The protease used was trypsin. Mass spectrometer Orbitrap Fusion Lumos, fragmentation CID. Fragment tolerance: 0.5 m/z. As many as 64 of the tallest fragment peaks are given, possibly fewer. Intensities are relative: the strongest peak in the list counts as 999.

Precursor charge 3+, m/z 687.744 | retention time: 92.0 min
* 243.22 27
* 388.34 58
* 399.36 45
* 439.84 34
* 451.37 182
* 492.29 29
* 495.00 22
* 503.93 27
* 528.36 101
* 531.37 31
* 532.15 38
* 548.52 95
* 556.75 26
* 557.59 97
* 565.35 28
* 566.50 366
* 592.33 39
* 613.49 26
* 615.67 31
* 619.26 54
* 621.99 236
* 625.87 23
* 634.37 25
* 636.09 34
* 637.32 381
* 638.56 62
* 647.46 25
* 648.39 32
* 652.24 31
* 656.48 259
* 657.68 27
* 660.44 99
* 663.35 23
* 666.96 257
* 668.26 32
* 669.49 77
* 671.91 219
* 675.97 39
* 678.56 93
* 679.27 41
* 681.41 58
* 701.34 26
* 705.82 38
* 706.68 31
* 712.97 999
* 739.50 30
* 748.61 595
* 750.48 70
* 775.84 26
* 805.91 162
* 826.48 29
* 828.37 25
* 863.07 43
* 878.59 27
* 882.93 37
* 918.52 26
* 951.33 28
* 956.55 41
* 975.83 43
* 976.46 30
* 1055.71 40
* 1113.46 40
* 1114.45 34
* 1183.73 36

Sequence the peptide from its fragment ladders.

Neutral mass 2060.210 Da (precursor m/z 687.744, 3+).

Stepping through the y ions from the C-terminus, beginning from water plus a proton (19.018):
y1 451.37: +432.35 = K(+304.21)
y2 566.50: +115.13 = D
y3 637.32: +70.82 = A
y4 750.48: +113.16 = L/I
y5 878.59: +128.11 = Q
MH+ - last y ion: 1182.63 = residues left unassigned

For the b series, read from the N-terminus and start from a proton (1.007):
b2 531.37: +530.36 = a gap (could be E + P, or L/I + L/I, after taking off the terminal +304.21, in either order)
b3 660.44: +129.07 = E
b(n) 956.55: +296.11 = residues left unassigned
b(n) 1055.71: +99.16 = V
b(n) 1183.73: +128.02 = Q

Combined: {530.36}E{296.11}VQQLADK(tmtpro). These steps give only the mass of each gap. Leu and Ile weigh the same, so both are written L.

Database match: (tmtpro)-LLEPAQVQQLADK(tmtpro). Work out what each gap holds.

530.36 Da is (tmtpro)-LL, whose residues add up to 530.375.
296.11 Da is PAQ, whose residues add up to 296.148.
Its calculated mass is 2060.213 Da, and the precursor gives 2060.210.

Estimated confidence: very strong, 99%
Fragment matches: 712.97 = b10^2, 748.61 = b11^2, 637.32 = y3, 566.50 = y2, 656.48 = b9^2, 451.37 = y1, 805.91 = b12^2, 528.36 = b7^2, 660.44 = b3, 750.48 = y4, 956.55 = b6, 1055.71 = b7, 592.33 = b8^2, 1183.73 = b8, 531.37 = b2, 878.59 = y5, 503.93 = y6^2